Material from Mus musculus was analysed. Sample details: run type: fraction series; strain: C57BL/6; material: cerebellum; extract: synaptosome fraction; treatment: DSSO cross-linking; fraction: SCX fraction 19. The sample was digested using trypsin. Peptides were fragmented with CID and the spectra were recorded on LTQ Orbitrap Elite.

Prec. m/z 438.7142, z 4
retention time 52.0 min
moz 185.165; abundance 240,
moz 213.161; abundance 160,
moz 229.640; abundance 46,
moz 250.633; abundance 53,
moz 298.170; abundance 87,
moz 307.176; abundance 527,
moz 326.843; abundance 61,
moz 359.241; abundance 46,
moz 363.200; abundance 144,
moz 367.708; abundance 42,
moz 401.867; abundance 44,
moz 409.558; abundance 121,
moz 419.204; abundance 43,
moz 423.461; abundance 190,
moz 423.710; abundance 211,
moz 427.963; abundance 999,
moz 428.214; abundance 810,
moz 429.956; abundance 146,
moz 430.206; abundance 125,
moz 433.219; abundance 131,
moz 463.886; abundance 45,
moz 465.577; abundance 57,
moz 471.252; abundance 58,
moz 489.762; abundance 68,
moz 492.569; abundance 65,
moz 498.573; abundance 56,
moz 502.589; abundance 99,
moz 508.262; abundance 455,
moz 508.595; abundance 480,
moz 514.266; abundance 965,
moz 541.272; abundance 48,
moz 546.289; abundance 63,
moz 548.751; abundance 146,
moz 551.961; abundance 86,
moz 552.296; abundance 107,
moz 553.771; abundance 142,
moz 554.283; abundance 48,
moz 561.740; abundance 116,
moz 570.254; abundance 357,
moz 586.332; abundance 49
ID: [Carbamyl]-SKEEQELHDIHSTR
Confidence: weak
Lower-ranked matches: SK[Carbamyl]EEQELHDIHSTR - very weak
Labelled peaks (top candidate):
| m/z | ion |
|---|---|
| 363.200 | y3 |
| 250.633 | y4++ |
| 307.176 | y5++ |
| 433.219 | y7++ |
| 489.762 | y8++ |
| 326.843 | y8+++ |
| 554.283 | y9++ |
| 498.573 | y12+++ |
| 541.272 | y13+++ |
| 570.254 | b9++ |
| 463.886 | b11+++ |
| 298.170 | y5-H2O++ |
| 561.740 | b9-NH3++ |